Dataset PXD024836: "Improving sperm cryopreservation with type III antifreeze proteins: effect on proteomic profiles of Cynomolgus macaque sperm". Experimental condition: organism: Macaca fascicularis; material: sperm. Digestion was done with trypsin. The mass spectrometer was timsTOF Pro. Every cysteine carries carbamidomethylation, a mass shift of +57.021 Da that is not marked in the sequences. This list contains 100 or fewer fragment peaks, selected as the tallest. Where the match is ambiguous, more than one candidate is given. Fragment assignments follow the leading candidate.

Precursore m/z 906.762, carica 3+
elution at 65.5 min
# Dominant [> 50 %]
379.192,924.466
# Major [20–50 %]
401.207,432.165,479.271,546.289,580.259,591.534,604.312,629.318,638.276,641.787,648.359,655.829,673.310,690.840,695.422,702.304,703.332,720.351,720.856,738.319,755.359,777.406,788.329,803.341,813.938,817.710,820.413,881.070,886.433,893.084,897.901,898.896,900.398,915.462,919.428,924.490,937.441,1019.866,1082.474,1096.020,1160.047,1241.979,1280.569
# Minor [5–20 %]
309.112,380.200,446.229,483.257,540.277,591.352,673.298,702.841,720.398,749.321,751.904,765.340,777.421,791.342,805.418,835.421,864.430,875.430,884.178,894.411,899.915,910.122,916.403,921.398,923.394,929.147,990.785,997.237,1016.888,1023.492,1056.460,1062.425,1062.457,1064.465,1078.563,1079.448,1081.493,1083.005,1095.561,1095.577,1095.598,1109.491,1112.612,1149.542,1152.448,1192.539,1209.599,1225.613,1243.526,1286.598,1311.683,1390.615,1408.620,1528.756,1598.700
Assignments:
y3 +MTK: 379.192
y5 +LV: 591.352
y6 +E: 720.398
y7 +G: 777.421
y8 +F: 924.490
y9 +K(+43.01): 1095.577
y11^2 +SQ: 655.829
y12^2 +E: 720.351
y14^2 +LS: 820.413
y18^2: 1023.492
b4: 401.207
b7 +QGS: 673.310
b8 +D: 788.329
b10 +AG: 916.403
b11 +Y: 1079.448
b12 +L: 1192.539
b14 +SE: 1408.620
b17^2 +SQK(+43.01): 897.901
b20^2 +FGE: 1064.465
b24^2: 1286.598
y7-H2O^2: 380.200
y9-NH3: 1078.563
y13-NH3^2: 755.359
b11-NH3: 1062.425
b14-H2O: 1390.615
y12^2 13C: 720.856
Assignment: TGIEQGSDAGYLSESQK(+43.01)FGELVMTK
Assignment confidence: probable, 90%
Molecular formula: C116H184N30O43S
Monoisotopic mass: 2717.2854 Da
Matched intensity: 27%
Bond coverage: 15 of 24
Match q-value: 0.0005
Neutral mass: 2717.264 Da
Residues whose order the peaks leave open: T1-E4, Q5-S7, A9-G10, S15-Q16, L21-V22, M23-T24